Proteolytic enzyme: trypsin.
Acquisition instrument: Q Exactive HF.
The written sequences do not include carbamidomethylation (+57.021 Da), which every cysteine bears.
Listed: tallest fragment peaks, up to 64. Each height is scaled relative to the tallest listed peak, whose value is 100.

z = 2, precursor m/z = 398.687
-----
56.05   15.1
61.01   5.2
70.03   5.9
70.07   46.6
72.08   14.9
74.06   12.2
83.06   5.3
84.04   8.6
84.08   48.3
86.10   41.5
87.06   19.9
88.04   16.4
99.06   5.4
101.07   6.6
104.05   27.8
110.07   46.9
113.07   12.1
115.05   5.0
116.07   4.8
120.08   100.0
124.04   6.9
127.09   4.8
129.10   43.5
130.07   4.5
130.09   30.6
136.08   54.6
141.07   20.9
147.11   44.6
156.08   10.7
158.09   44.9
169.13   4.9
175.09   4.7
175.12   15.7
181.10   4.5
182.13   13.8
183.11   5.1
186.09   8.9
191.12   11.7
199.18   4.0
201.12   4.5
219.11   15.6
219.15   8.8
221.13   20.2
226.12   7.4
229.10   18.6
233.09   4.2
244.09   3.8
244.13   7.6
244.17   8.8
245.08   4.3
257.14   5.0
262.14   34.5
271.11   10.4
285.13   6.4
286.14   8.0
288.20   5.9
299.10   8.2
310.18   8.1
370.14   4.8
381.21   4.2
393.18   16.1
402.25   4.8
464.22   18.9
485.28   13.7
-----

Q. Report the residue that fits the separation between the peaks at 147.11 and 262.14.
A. Gap of 115.03 observed, consistent with residue mass 115.03 for aspartate (D).

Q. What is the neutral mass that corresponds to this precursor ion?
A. 795.359 Da, found by subtracting 1.00728 from the m/z and multiplying the difference by 2.

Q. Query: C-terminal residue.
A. Lysine (K).

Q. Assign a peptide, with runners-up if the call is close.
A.
  NAFAMDK [very strong, 99%]

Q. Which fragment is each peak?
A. 147.11: y1; 262.14: y2; 393.18: y3; 464.22: y4; 186.09: b2; 129.10: y1-H2O; 130.09: y1-NH3; 244.13: y2-H2O; 87.06: a1; 158.09: a2; 84.08: imm(K-NH3); 88.04: imm(D); 104.05: imm(M); 120.08: imm(F)

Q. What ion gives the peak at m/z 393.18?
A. The peak at m/z 393.18 is the ion y3, which here means the last 3 residues (MDK), charge 1+.

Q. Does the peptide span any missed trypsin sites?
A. It has none.